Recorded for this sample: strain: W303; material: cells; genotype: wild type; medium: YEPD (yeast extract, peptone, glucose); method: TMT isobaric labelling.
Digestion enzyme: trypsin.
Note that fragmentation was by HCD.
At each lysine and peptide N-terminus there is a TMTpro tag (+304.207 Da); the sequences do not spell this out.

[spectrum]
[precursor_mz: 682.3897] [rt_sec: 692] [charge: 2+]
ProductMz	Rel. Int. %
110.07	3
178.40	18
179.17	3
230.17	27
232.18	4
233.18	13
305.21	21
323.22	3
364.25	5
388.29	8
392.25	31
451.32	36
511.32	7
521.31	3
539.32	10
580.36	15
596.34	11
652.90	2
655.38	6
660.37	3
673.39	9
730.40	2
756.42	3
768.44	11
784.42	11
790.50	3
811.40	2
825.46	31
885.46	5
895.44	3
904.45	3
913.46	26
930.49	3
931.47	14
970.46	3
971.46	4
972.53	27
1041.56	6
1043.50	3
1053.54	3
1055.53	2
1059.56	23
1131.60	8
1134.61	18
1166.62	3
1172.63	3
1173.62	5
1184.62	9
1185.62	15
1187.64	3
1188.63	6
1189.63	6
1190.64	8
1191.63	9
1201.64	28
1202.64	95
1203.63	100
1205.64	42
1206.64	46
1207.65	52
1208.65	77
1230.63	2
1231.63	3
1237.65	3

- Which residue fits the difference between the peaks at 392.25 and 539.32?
  The match is phenylalanine (F): gap 147.07, residue mass 147.07.

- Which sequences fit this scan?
  SFGSTEK [fairly high, 95%]

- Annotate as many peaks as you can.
  305.21 = intact tag, 364.25 = a1, 392.25 = b1, 451.32 = y1, 511.32 = a2, 521.31 = b2-H2O, 539.32 = b2, 580.36 = y2, 596.34 = b3, 673.39 = precursor-H2O 2+, 756.42 = a5, 768.44 = y4, 784.42 = b5, 825.46 = y5, 885.46 = a6, 895.44 = b6-H2O, 913.46 = b6, 972.53 = y6

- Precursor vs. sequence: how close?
  The calculated m/z equals 682.3893; accordingly, the error equals +0.6 ppm.

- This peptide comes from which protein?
  Sorting nexin-3 (SNX3, Q08826), residues 7 to 13.

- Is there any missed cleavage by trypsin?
  It has none.